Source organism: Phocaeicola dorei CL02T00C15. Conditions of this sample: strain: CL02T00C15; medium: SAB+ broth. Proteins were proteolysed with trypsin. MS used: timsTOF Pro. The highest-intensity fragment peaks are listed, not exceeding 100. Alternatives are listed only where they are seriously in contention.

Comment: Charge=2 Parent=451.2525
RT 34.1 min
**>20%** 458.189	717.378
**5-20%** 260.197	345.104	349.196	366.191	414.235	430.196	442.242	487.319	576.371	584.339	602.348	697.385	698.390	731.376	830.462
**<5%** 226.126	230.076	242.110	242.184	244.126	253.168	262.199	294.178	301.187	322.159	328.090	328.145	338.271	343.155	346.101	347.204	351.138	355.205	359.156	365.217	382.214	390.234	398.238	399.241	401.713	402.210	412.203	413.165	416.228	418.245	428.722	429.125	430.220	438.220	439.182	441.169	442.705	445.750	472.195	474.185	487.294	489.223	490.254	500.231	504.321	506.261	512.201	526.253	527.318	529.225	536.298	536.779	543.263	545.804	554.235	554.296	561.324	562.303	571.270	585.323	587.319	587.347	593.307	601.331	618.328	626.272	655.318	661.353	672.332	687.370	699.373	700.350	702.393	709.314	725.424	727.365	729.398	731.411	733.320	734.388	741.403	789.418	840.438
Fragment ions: [(260.197, "y2 +LK"), (487.319, "y4 +NI"), (602.348, "y5 +D"), (717.378, "y6 +D"), (830.462, "y7 +I"), (529.225, "b5"), (242.184, "y2-H2O"), (584.339, "y5-H2O"), (585.323, "y5-NH3"), (699.373, "y6-H2O"), (700.350, "y6-NH3"), (512.201, "b5-NH3"), (345.104, "DDN internal"), (458.189, "IDDN internal")]
ID: AIDDNILK
Confidence: very strong
Competing matches: nothing close
Theoretical neutral mass: 900.4916 Da
Explained intensity: 47%
Bond coverage: 6 of 7
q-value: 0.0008